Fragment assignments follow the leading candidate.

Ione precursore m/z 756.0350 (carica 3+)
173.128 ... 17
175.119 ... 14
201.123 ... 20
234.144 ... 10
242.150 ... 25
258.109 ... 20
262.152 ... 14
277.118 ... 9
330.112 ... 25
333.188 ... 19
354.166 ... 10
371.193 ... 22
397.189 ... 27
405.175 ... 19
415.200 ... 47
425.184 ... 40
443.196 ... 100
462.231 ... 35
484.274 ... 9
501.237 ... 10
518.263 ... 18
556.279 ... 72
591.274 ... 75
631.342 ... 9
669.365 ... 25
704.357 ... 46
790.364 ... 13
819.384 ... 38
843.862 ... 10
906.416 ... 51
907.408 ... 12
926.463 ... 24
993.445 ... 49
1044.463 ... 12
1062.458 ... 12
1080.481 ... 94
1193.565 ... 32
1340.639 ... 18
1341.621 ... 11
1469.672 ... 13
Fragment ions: y1 +R 175.119, y2 +S 262.152, y3 +A 333.188, y4 +E 462.231, y5 +E 591.274, y6 +I 704.357, y7 +D 819.384, y8 +S 906.416, y9 +S 993.445, y10 +S 1080.481, y11 +L 1193.565, y12 +F 1340.639, y13 +E 1469.672, b3 +(pyro)-QMS 330.112, b4 +L 443.196, b5 +L 556.279, b6 +L 669.365, b8 +QE 926.463, y14-H2O(2+) 790.364, b4-H2O 425.184, a4 415.200, int. SL-CO 173.128, int. SL 201.123, int. LQ 242.150, int. QE 258.109, int. EF 277.118, int. LQE 371.193, int. QEF 405.175, int. LLQE 484.274, int. LQEF 518.263
Best hit: (pyro)-QMSLLLQEFLSSSDIEEASR (very high)
Formula: C97H156N24O36S; Theoretical neutral mass: 2265.0835 Da; Intensity explained: 89%; Protein: Programmed cell death protein 4 (PSYICH_LOCUS12890, A0A9P0D8A5); Protein positions: 300-319; Protein's organism: Psylliodes chrysocephalus; Neutral mass: 2265.083 Da; Order not fixed by the main ion series: Q1-S3

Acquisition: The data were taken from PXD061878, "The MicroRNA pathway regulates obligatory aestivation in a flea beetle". Species: Psylliodes chrysocephalus. Sample details: material: whole body, adult females (pool of 4). The proteins underwent trypsin digestion. Fragmentation by HCD; spectra measured on Q Exactive.